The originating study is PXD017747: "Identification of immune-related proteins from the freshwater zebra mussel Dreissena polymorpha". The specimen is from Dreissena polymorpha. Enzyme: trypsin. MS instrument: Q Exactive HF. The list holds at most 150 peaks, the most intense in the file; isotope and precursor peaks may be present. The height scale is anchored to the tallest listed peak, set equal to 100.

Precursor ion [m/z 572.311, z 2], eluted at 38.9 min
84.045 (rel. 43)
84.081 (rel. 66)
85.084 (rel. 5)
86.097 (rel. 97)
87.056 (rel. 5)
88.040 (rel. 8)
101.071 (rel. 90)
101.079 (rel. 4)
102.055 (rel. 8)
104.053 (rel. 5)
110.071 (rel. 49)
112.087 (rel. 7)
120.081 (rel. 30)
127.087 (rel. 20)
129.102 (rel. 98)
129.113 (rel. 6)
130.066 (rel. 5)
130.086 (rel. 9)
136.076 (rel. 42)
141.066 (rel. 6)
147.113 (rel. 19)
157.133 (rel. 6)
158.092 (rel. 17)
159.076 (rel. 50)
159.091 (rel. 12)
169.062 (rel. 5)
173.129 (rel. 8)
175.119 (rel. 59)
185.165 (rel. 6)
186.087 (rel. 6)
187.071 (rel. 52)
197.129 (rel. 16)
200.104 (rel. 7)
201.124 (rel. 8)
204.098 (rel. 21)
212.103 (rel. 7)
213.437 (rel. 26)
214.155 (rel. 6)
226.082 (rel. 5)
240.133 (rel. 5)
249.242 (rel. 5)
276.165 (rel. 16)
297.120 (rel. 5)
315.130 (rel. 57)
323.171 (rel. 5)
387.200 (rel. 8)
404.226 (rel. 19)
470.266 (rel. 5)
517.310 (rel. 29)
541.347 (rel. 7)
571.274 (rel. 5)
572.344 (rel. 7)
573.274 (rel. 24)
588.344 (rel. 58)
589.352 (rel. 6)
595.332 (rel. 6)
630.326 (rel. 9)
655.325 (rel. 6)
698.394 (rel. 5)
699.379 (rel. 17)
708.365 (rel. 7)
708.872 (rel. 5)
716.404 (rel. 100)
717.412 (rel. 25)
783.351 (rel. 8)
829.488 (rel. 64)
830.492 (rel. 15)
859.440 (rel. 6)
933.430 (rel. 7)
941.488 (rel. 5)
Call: DAQIQALQTR 99%
Matched intensity: 58%
Bond coverage: 8 of 9
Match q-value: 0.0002
Order not shown by the fragments: D1-A2
Peak annotations: 716.404 y6+, 86.097 Imm-L/I, 101.071 Imm-Q, 829.488 y7+, 175.119 y1+, 588.344 y5+, 315.130 b3+, 187.071 b2+, 159.076 a2+, 84.045 Imm-Q-NH3, 517.310 y4+, 717.412 y6+ isotope, 404.226 y3+, 699.379 y6-NH3+, 158.092 y1-NH3+, 276.165 y2+, 830.492 y7+ isotope, 387.200 y3-NH3+, 88.040 a1+, 200.104 int(AQ), 112.087 Imm-R-NH3, 589.352 y5+ isotope, 129.113 Imm-R, 169.062 b2-H2O+, 470.266 y8-H2O++, 698.394 y6-H2O+, 297.120 b3-H2O+